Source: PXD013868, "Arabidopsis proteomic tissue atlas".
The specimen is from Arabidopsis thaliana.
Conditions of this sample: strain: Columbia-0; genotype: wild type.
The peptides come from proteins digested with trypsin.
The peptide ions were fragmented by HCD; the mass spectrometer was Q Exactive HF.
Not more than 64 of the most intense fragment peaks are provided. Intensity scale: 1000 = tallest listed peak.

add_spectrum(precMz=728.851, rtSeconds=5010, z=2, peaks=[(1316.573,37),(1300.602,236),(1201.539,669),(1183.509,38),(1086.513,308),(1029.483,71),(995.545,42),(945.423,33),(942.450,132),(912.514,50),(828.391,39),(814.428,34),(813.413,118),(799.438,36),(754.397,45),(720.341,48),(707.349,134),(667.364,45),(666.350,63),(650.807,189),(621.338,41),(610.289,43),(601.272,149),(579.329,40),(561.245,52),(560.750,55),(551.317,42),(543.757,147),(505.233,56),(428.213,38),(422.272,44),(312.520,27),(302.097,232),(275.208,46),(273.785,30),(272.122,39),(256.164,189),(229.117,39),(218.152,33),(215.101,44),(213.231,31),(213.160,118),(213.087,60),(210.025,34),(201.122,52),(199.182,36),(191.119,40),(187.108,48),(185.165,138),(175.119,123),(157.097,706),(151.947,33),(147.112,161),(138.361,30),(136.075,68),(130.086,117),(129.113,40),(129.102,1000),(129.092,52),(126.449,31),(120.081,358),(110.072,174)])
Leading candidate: (carb)-IVDGSEFDEFKK - favoured
Fragment matches:
y1	147.112
y2	275.208
y3	422.272
y4	551.317
y5	666.350
y6	813.413
y7	942.450
y8	1029.483
y9	1086.513
y9^2	543.757
y10	1201.539
y10^2	601.272
y11	1300.602
y11^2	650.807
b1	157.097
b2	256.164
b4	428.213
y1-17	130.086
y10-18	1183.509
a1	129.102
precursor-17^2	720.341
internal VD-28	187.108
internal VD	215.101
internal VDG	272.122
imm F	120.081